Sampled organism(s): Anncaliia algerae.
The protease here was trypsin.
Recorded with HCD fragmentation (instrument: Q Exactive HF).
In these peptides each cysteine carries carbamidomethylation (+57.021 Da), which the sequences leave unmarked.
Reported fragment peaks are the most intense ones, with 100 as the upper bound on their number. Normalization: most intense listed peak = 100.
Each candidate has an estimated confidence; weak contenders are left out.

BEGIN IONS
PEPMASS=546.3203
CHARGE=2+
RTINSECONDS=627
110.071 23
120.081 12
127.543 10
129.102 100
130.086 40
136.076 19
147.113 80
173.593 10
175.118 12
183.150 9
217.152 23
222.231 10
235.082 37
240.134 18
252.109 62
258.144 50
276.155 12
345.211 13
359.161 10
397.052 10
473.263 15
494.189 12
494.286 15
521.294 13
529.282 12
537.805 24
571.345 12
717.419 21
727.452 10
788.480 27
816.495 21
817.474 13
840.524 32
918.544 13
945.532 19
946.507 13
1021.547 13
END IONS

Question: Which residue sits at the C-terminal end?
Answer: K (lysine).

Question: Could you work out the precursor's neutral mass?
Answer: It is 1090.626 Da, since (m/z − 1.00728) × 2 gives that value.

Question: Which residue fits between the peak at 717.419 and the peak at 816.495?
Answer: A gap of 99.076 fits valine (V), residue mass 99.068.

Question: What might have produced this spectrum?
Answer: NHLRPVVEK
Confidence: near certain, 99%

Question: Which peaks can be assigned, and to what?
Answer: 110.07: immonium H, 129.10: y1-H2O, 130.09: y1-NH3, 147.11: y1, 235.08: b2-NH3, 252.11: b2, 258.14: y2-H2O, 276.16: y2, 473.26: b8++, 521.29: b4, 537.81: parent-NH3++, 571.35: y5, 717.42: b6, 727.45: y6, 816.50: b7, 840.52: y7, 945.53: b8